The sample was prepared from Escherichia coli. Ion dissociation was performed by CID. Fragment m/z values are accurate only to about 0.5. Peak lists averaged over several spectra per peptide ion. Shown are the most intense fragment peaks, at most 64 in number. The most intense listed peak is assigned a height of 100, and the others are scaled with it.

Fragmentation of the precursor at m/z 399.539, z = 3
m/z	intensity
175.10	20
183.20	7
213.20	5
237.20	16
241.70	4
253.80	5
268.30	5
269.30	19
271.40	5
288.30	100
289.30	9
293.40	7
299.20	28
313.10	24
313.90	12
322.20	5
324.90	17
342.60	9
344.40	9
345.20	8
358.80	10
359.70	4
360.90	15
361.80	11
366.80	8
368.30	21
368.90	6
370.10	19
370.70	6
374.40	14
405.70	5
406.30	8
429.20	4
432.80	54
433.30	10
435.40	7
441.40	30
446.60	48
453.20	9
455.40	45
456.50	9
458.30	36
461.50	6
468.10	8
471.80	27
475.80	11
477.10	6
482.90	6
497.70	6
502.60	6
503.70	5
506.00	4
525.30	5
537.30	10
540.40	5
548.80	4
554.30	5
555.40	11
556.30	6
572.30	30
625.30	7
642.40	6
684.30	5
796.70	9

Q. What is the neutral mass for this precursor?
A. M = (m/z − 1.00728) × 3 = 1195.595 Da.

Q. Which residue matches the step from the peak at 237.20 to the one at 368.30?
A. It works out to 131.10, which fits methionine (M) (residue mass 131.04).

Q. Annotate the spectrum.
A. 175.10 y1 | 288.30 y2 | 458.30 y4 | 572.30 y5 | 237.20 b2 | 368.30 b3 | 625.30 b5 | 313.10 b5^2 | 370.10 b6^2 | 455.40 b8^2 | 441.40 y4-17

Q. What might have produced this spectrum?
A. VHMPC[Carbamidomethyl]NGILR
Match confidence: 99%

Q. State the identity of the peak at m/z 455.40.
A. The annotation at m/z 455.40 is b8^2, which stands for the first 8 residues (VHMPCNGI), charge 2+.

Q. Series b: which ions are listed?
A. b2, b3, b5, b6 and b8.

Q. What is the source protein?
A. Phosphatidylserine decarboxylase proenzyme (psd, P0A8K1), residues 146 to 155.

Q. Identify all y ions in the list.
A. y1, y2, y4 and y5.